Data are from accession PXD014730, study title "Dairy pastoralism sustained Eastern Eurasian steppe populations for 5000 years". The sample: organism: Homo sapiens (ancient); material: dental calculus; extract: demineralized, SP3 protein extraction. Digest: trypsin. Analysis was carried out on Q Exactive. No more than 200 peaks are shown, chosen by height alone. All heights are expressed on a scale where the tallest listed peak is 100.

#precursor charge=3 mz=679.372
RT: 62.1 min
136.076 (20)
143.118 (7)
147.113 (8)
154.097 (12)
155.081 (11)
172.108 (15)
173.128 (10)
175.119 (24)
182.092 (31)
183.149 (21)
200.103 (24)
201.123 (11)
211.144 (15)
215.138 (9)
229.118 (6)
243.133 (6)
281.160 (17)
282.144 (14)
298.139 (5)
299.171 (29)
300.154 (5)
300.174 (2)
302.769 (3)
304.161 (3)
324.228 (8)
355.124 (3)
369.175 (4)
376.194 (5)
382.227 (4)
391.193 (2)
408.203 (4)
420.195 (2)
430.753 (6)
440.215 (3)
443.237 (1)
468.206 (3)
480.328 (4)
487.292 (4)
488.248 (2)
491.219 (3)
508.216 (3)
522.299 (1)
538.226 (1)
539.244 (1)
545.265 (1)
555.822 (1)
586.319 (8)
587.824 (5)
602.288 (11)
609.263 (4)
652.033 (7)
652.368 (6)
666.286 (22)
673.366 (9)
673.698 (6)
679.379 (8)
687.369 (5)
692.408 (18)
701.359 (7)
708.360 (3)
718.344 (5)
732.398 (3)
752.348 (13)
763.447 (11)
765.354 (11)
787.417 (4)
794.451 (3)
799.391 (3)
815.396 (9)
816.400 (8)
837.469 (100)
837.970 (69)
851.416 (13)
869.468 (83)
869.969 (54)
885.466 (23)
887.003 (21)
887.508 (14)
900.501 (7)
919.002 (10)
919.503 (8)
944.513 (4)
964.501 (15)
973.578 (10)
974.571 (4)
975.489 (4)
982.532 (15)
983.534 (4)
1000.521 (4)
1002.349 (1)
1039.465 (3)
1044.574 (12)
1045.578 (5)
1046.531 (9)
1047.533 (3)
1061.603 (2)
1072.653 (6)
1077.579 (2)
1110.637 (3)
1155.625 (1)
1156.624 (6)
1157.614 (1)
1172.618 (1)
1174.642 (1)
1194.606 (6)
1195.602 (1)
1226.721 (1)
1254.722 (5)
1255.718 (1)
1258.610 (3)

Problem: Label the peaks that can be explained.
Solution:
172.108 a2+
175.119 y1+
182.092 b2-H2O+
200.103 b2+
281.160 b3-H2O+
282.144 b3-NH3+
299.171 b3+
300.174 b3+ 13C
304.161 y2+
324.228 PLI internal
480.328 PLIR internal
488.248 y9++
508.216 y4+
522.299 b10-H2O++
545.265 y5-CH4SO+
602.288 y6-CH4SO+
609.263 y5+
666.286 y6+
673.366 prec-H2O+++
673.698 prec-H2O+++ 13C
692.408 PLIRPD internal
701.359 y7-CH4SO+
765.354 y7+
837.469 y16-CH4SO++
837.970 y16-CH4SO++ 13C
869.468 y16++
869.969 y16++ 13C
887.003 y17-CH4SO++
887.508 y17-CH4SO++ 13C
919.002 y17++
919.503 y17++ 13C
975.489 y9+
982.532 y10-CH4SO+
983.534 y10-CH4SO+ 13C
1044.574 b10-NH3+
1045.578 b10-NH3+ 13C
1046.531 y10+
1047.533 y10+ 13C
1061.603 b10+
1194.606 y12-CH4SO+
1195.602 y12-CH4SO+ 13C
1254.722 b12-NH3+
1255.718 b12-NH3+ 13C
1258.610 y12+

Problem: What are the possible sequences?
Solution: QAVPLIRPDAPLVGTGM(ox)ER
P(correct): 99%

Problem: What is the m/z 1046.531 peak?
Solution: At m/z 1046.531 the ion is y10+, which denotes the last 10 residues (APLVGTGMER), charge 1+.

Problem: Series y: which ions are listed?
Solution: y1, y2, y4, y5, y6, y7, y9, y10, y12, y16 and y17.